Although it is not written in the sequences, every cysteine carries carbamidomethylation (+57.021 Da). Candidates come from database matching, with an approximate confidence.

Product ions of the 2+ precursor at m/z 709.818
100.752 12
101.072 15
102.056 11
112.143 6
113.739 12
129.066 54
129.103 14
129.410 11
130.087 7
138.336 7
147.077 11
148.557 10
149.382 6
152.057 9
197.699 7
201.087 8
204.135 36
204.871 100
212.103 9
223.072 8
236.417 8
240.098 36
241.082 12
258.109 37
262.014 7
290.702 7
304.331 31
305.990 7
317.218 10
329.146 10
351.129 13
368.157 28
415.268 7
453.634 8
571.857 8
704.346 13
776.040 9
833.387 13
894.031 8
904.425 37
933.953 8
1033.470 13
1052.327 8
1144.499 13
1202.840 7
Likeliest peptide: EQQEAEEEELGK [99%]
Molecular formula: C57H91N15O27
Matched intensity: 43%
Measured neutral mass: 1417.621 Da
Residues whose order the peaks leave open: E1-Q2, G11-K12
Matched peaks: y2 (204.135), y3 (317.218), y6 (704.346), y7 (833.387), y8 (904.425), y9 (1033.470), b2 (258.109), y1-H2O (129.103), y1-NH3 (130.087), y10-NH3 (1144.499), b2-H2O (240.098), b2-NH3 (241.082), b3-H2O (368.157), a1 (102.056), internal QEA (329.146), imm. Q (101.072)

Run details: The proteins underwent trypsin digestion. Spectra from Q Exactive.